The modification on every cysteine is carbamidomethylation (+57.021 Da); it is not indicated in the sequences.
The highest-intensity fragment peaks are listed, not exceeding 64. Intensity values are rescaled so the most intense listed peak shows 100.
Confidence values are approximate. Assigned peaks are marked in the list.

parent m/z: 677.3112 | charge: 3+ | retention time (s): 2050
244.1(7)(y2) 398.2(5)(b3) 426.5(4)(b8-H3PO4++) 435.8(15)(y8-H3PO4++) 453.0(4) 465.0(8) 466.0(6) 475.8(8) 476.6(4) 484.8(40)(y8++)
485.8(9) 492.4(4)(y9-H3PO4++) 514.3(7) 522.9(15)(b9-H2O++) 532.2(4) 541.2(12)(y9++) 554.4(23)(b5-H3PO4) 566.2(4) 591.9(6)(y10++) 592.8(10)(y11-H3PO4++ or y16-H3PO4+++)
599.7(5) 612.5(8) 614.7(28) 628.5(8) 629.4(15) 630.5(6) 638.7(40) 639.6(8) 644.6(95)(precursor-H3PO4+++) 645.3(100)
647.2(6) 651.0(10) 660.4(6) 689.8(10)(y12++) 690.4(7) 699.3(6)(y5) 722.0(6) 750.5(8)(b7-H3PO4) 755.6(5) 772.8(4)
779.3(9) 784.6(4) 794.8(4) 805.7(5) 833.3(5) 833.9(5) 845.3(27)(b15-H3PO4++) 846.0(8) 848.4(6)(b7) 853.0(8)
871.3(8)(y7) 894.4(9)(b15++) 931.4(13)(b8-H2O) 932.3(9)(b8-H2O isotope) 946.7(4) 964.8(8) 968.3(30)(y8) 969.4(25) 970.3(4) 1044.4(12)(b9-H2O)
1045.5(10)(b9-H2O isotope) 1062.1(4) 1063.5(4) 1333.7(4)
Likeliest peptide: RIQS[Phospho]SPVTLPGDKCS[Phospho]PK, 85%; RIQSS[Phospho]PVTLPGDKCS[Phospho]PK, 15%
Modified residues: phosphorylation on S4 and phosphorylation on S15
Elemental formula: C79H138N24O32P2S
Precursor mass error: +0.6 ppm
Protein's organism: Mus musculus
Precursor neutral mass: 2028.912 Da
Stretches of unproven order: R1-Q3, S4-S5, P6-V7, G11-D12, K13-S15, P16-K17

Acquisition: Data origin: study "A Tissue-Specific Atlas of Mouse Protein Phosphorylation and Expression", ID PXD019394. Sample species: Mus musculus. Experimental condition: run type: fraction series; material: testis; extract: phosphopeptides, SCX-IMAC enrichment; fraction: 10. Protease: trypsin. The instrument in this experiment was LTQ Orbitrap; ions were fragmented by CID. MS2 resolution: low (0.5 m/z tolerance).